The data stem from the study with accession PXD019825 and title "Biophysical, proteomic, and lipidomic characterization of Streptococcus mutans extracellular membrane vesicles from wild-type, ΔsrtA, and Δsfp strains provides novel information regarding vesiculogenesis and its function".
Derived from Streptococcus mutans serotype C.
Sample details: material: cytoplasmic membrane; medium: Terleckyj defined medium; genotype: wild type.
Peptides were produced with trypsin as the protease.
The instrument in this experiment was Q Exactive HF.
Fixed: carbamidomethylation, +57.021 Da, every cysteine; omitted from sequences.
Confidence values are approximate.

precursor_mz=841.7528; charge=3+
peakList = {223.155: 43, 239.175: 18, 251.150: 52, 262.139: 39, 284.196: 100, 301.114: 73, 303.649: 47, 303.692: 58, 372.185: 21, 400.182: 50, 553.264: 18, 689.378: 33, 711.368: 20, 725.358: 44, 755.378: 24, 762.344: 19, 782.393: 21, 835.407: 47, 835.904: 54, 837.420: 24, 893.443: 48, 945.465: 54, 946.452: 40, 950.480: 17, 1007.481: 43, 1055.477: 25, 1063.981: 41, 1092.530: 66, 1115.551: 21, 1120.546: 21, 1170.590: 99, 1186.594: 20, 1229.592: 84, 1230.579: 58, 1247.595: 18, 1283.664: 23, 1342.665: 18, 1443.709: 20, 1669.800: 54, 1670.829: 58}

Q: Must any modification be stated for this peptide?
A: Modifications to report: none.

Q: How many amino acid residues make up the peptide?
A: A total of 22 residues.

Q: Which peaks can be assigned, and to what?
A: 262.139 -> y2 | 284.196 -> b3 | 711.368 -> y6 | 725.358 -> internal PETIHF | 782.393 -> y7 | 835.407 -> y14^2 | 835.904 -> y14^2 13C | 837.420 -> b8-17 | 945.465 -> y8 | 950.480 -> b17^2 | 1055.477 -> y18-17^2 | 1063.981 -> y18^2 | 1092.530 -> y9 | 1120.546 -> y19^2 | 1229.592 -> y10 | 1342.665 -> y11 | 1443.709 -> y12 | 1669.800 -> y14

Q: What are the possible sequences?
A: IGIIDNNNPETIHFYASSFKDK
Posterior probability: 0.99
Alternatives: nothing close

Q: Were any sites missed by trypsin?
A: 1, namely after K20.

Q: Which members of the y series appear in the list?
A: y2, y6, y7, y8, y9, y10, y11, y12, y14, y18 and y19.

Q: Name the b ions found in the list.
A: b3 and b17.

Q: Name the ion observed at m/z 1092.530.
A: The signal at m/z 1092.530 is annotated y9: the last 9 residues (FYASSFKDK), charge 1+.